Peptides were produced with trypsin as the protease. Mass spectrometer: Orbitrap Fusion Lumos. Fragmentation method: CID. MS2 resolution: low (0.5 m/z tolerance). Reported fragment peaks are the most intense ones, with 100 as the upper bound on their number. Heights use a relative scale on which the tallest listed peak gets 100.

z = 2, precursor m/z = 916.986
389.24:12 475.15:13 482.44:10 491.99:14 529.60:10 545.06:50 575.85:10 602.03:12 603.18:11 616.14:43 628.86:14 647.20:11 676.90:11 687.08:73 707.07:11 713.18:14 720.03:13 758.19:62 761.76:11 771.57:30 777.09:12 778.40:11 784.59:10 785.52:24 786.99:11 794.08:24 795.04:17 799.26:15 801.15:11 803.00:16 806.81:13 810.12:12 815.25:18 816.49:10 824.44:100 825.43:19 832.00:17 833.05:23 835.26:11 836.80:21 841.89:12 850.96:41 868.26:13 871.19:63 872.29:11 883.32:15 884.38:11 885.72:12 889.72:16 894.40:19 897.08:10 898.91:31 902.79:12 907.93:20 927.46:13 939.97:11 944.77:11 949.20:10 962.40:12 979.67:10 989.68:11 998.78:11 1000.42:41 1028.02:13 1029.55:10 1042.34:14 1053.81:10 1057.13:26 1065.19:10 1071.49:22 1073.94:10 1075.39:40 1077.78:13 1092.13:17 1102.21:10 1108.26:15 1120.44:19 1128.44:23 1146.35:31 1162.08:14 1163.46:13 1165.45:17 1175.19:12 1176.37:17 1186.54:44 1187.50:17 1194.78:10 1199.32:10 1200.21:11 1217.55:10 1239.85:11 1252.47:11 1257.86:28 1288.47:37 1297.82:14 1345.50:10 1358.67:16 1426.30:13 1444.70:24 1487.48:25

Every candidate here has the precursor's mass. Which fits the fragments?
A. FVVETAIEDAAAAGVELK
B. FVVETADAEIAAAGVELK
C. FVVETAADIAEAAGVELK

B fits best. Ion types: b and y; matched: 23 for A, 25 for B and 21 for C.

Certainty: secure
Assigned peaks: 475.15 (b4); 545.06 (y5); 616.14 (y6); 647.20 (b6); 687.08 (y7); 758.19 (y8); 815.25 (b8-H2O); 833.05 (b8); 871.19 (y9); 872.29 (y9 isotope); 907.93 (precursor-H2O^2+); 962.40 (b9); 1000.42 (y10); 1071.49 (y11); 1075.39 (b10); 1128.44 (b11-H2O); 1146.35 (b11); 1186.54 (y12); 1187.50 (y12 isotope); 1199.32 (b12-H2O); 1217.55 (b12); 1288.47 (b13); 1345.50 (b14); 1358.67 (y14); 1444.70 (b15); 1487.48 (y15)